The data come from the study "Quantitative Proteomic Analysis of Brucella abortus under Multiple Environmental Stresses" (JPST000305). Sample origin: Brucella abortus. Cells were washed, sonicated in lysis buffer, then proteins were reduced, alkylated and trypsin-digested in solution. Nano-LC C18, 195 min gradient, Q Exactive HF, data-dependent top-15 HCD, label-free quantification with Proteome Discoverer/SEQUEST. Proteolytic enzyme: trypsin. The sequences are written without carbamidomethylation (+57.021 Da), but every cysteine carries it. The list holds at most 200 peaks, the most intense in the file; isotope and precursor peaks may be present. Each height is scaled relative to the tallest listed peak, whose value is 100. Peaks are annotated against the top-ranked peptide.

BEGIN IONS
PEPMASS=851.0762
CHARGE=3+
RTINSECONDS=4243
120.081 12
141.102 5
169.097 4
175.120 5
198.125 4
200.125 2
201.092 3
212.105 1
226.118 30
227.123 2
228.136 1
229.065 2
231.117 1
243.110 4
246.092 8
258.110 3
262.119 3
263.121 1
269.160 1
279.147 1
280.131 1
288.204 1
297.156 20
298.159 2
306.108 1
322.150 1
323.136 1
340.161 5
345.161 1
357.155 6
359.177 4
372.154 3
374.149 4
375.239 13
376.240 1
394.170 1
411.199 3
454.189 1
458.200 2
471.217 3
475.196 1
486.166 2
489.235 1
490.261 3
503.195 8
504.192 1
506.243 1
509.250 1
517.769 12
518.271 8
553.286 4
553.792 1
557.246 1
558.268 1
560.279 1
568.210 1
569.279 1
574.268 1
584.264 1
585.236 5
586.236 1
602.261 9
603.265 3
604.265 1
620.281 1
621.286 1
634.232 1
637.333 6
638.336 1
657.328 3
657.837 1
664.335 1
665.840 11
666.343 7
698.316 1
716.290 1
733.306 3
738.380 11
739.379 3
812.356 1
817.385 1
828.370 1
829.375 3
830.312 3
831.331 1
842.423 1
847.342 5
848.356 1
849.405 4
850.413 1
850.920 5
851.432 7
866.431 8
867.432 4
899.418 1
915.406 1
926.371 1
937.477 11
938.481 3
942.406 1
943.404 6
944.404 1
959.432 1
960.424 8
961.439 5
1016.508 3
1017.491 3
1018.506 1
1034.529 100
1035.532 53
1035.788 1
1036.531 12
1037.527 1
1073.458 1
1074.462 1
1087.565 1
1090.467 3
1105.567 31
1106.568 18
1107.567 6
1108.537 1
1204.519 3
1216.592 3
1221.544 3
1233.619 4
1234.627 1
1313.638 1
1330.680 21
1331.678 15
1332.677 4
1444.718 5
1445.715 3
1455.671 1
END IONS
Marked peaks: 175.120: y1 +R | 288.204: y2 +I | 375.239: y3 +S | 490.261: y4 +D | 637.333: y5 +F | 738.380: y6 +T | 866.431: y7 +Q | 937.477: y8 +A | 1034.529: y9 +P | 517.769: y9²⁺ | 1105.567: y10 +A | 553.286: y10²⁺ | 1233.619: y11 +Q | 1330.680: y12 +P | 665.840: y12²⁺ | 1444.718: y13 +N | 246.092: b2 +MN | 374.149: b3 +Q | 503.195: b4 +E | 602.261: b5 +V | 733.306: b6 +M | 847.342: b7 +N | 960.424: b8 +L | 1221.544: b10 +FN | 849.405: y7-NH3 | 1016.508: y9-H2O | 1017.491: y9-NH3 | 509.250: y9-NH3²⁺ | 1087.565: y10-H2O | 1216.592: y11-NH3 | 1313.638: y12-NH3 | 657.328: y12-NH3²⁺ | 229.065: b2-NH3 | 486.166: b4-NH3 | 585.236: b5-NH3 | 830.312: b7-NH3 | 943.404: b8-NH3 | 1090.467: b9-NH3 | 1204.519: b10-NH3 | 475.196: a4 | 574.268: a5 | 141.102: internal AP-CO | 169.097: internal AP | 198.125: internal PQ-CO | 212.105: internal NP | 226.118: internal PQ | 228.136: internal NL | 231.117: internal VM | 243.110: internal NQ | 258.110: internal QE | 262.119: internal FN | 297.156: internal PQA | 340.161: internal NPQ | 345.161: internal VMN | 359.177: internal MNL | 372.154: internal NQE | 411.199: internal NPQA | 506.243: internal MNLF | 120.081: imm F | 227.123: internal PQ 13C | 263.121: internal FN 13C | 298.159: internal PQA 13C | 376.240: y3 13C | 518.271: y9²⁺ 13C | 553.792: y10²⁺ 13C | 586.236: b5-NH3 13C | 603.265: b5 13C | 604.265: b5 13C2 | 638.336: y5 13C | 666.343: y12²⁺ 13C | 739.379: y6 13C | 850.413: y7-NH3 13C | 867.432: y7 13C | 938.481: y8 13C | 944.404: b8-NH3 13C | 1035.532: y9 13C | 1036.531: y9 13C2 | 1037.527: y9 13C3 | 1106.568: y10 13C | 1107.567: y10 13C2 | 1234.627: y11 13C | 1331.678: y12 13C | 1332.677: y12 13C2 | 1445.715: y13 13C
Leading candidate: MNQEVMNLFNPQAPAQTFDSIR, 99%
PTMs: none | Monoisotopic mass: 2550.1995 Da | Mass error: +2.8 ppm | Explained intensity: 89% | Backbone bonds with an ion: 20 of 21 | From protein: DNA-directed RNA polymerase subunit beta' (rpoC, Q57CP9) | Position in protein: 1-22 | Observed mass: 2550.207 Da